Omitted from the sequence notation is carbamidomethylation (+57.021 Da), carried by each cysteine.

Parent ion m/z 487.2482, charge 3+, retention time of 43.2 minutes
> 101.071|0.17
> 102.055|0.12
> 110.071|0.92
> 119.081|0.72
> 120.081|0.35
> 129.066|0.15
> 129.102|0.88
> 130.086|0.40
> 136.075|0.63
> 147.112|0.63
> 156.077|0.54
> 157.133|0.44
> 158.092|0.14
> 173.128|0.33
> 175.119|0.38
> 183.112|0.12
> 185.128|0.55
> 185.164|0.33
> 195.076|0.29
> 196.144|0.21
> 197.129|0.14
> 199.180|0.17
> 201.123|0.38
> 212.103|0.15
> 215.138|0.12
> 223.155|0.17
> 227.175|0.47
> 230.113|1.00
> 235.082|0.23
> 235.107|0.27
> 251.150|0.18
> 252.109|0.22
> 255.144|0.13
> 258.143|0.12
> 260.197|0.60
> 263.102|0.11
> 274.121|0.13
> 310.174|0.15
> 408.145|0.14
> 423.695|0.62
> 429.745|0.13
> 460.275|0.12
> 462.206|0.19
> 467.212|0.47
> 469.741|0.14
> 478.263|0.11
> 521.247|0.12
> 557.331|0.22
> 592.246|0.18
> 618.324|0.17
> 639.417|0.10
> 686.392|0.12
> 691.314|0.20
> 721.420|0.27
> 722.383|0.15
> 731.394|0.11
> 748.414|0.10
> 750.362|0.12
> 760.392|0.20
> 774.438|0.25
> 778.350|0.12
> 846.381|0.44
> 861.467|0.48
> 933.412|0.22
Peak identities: y1 +H = 156.077, y2 +V = 255.144, y4 +HE = 521.247, y7 +PNN = 846.381, y7²⁺ = 423.695, y8 +S = 933.412, y8²⁺ = 467.212, b2 +TQ = 230.113, b2-H2O = 212.103, int(PNNHE) = 592.246, int(PNNHEV) = 691.314, imm(Q) = 101.071, imm(E) = 102.055, imm(H) = 110.071
Best match: TQIALSPNNHEVH
Confidence in the match: confident
Runners-up: none in contention
Mass error: +0.8 ppm
Matched intensity: 29%
Cleavages seen: 6 of 12
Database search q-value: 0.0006
Stretches of unproven order: T1-Q2, I3-L5, P7-N9, H10-E11

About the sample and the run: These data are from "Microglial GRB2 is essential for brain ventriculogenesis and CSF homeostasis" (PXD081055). The sample comes from Mus musculus. Sample details: material: whole brain; genotype: wild type (Grb2 fl/fl control). Protease used: trypsin. Acquisition: HCD on Q Exactive Plus.